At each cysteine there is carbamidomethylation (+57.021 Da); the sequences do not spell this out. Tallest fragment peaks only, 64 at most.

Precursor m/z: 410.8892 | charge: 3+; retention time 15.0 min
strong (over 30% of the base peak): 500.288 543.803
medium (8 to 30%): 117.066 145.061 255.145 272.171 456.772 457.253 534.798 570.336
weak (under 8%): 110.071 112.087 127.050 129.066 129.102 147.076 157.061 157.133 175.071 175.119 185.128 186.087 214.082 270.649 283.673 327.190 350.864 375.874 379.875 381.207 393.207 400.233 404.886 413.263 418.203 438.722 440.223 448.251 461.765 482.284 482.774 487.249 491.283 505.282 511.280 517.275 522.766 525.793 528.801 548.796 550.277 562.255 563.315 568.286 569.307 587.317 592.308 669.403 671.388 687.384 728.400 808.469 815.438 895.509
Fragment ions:
- 175.119: y1
- 272.171: y2
- 400.233: y3
- 457.253: y4
- 570.336: y5
- 669.403: y6
- 456.772: y8²⁺
- 500.288: y9²⁺
- 543.803: y10²⁺
- 587.317: y11²⁺
- 145.061: b2
- 562.255: b6
- 255.145: y2-NH3
- 440.223: y4-NH3
- 895.509: y8-NH3
- 491.283: y9-H2O²⁺
- 534.798: y10-H2O²⁺
- 127.050: b2-H2O
- 214.082: b3-H2O
- 117.066: a2
- 404.886: precursor-H2O³⁺
- 147.076: int SS-CO
- 157.061: int SS-H2O
- 175.071: int SS
- 186.087: int GQ
- 418.203: int SSSR
- 112.087: R-NH3 immonium
Match: GSSSSRVLGQPR - high
Mods: none
Precursor error: -1.5 ppm
Stretches of unproven order: S5-R6

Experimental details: Experimental condition: run type: standard. The peptide ions were fragmented by HCD. These are synthetic peptides, not a digest.